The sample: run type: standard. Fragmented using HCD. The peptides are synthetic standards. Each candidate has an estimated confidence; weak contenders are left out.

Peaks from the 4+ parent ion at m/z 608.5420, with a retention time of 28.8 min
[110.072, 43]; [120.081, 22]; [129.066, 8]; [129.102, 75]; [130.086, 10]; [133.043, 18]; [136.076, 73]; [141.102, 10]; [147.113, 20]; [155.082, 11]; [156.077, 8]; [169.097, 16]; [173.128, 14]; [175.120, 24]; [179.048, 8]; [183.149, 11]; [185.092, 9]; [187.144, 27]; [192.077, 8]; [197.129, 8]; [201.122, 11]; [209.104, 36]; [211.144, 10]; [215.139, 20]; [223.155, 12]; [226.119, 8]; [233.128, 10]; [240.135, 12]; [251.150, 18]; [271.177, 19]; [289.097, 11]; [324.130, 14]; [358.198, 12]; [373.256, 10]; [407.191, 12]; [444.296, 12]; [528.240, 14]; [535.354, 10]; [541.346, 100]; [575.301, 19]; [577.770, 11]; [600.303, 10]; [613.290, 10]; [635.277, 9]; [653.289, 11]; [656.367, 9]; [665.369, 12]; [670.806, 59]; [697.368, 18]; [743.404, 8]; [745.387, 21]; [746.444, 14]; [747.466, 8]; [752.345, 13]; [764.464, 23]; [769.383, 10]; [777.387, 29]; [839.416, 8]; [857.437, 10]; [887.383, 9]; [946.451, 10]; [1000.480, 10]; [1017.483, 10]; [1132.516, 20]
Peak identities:
| m/z | ion |
|---|---|
| 110.072 | immonium H |
| 133.043 | immonium C(cam) |
| 136.076 | immonium Y |
| 141.102 | internal-PA-CO |
| 169.097 | internal-PA |
| 173.128 | internal-VT-CO |
| 175.120 | y1 |
| 201.122 | internal-VT |
| 209.104 | b2 |
| 271.177 | y5^2 |
| 324.130 | b3 |
| 373.256 | y3 |
| 444.296 | y4 |
| 528.240 | b10^2 |
| 541.346 | y5 |
| 577.770 | b11^2 |
| 613.290 | b12^2 |
| 656.367 | y6 |
| 670.806 | b13^2 |
| 743.404 | y7 |
| 752.345 | b14^2 |
| 857.437 | y8 |
Best hit: AHDAC(+57.02)SGRVTVADYANSDPAVVR
Match probability: 0.99
Close rivals: none close
PTMs: carbamidomethylation on C5 | Formula: C100H159N33O36S | Monoisotopic mass: 2430.1346 Da | Precursor error: +1.8 ppm | Intensity explained: 46% | Cleavages seen: 14 of 22 | Observed mass: 2430.139 Da | Residues whose order the peaks leave open: A1-H2, A4-T10